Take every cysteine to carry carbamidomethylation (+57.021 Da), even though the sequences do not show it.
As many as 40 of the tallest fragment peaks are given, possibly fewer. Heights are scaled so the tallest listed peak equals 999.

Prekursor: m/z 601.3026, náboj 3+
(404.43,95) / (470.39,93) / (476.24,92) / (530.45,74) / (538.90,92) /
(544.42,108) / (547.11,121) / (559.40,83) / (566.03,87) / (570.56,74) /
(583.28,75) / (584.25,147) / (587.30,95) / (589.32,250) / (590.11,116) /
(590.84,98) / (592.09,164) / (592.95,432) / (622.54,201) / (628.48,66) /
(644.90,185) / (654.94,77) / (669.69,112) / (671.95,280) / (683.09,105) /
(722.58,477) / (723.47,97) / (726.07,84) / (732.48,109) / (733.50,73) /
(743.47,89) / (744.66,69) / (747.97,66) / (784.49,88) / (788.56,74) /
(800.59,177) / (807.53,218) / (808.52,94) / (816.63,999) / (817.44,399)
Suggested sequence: GLGMTVIAHDPYASVDR
Confidence: 99%
Close rivals: none
Modifications: none | Chemical formula: C78H124N22O25S | Theoretical neutral mass: 1800.8829 Da | Intensity explained: 41% | Bond coverage: 8 of 16 | Taxon: Ceratopteris richardii | Neutral mass: 1800.886 Da | Order not fixed by the main ion series: G1-L2, G3-M4, H9-Y12, S14-R17
Labelled peaks: y15^2 at 816.63 | y13^2 at 722.58 | y12^2 at 671.95 | y11^2 at 622.54 | y5 at 547.11 | y4 at 476.24 | b8 at 743.47 | y10^2 at 566.03 | b13-18^2 at 654.94 | y9^2 at 530.45 | b12^2 at 628.48 | b15-18^2 at 747.97

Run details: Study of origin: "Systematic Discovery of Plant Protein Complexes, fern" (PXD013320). Species: Ceratopteris richardii. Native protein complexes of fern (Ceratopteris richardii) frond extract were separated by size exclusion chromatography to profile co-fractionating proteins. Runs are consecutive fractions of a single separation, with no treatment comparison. Sample conditions: run type: fraction series; material: frond extract; extract: native extract, size exclusion chromatography. Proteins were proteolysed with trypsin. The instrument in this experiment was Orbitrap Fusion. Fragments were measured at unit resolution, so match them within 0.5 m/z.